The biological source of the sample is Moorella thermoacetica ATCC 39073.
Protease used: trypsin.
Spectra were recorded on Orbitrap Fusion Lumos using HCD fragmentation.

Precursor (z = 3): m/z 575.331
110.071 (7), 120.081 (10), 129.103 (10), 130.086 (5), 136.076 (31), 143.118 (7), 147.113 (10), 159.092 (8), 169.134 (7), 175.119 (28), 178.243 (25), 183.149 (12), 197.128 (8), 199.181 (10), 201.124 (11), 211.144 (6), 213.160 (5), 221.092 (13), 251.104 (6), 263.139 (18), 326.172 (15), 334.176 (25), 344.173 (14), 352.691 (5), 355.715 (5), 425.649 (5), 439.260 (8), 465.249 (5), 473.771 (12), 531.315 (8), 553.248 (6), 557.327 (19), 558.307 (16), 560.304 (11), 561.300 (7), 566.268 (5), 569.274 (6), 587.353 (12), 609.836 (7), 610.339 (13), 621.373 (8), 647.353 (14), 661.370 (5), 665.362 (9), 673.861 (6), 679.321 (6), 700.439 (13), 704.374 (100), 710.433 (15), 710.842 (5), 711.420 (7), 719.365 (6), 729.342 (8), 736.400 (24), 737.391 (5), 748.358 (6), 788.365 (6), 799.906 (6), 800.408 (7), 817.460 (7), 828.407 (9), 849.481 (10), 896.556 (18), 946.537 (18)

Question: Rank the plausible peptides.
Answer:
- HVVEVTIPLN[Deamidated]GYILR | 0.98

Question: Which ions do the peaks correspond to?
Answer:
- imm(H), 110.071
- imm(Y), 136.076
- y1+, 175.119
- internal-PLN[Deamidated], 326.172
- internal-GYI, 334.176
- b4+, 465.249
- y8++, 473.771
- y5+, 621.373
- b6-H2O+, 647.353
- b6+, 665.362
- y6+, 736.400
- y7+, 849.481
- y8+, 946.537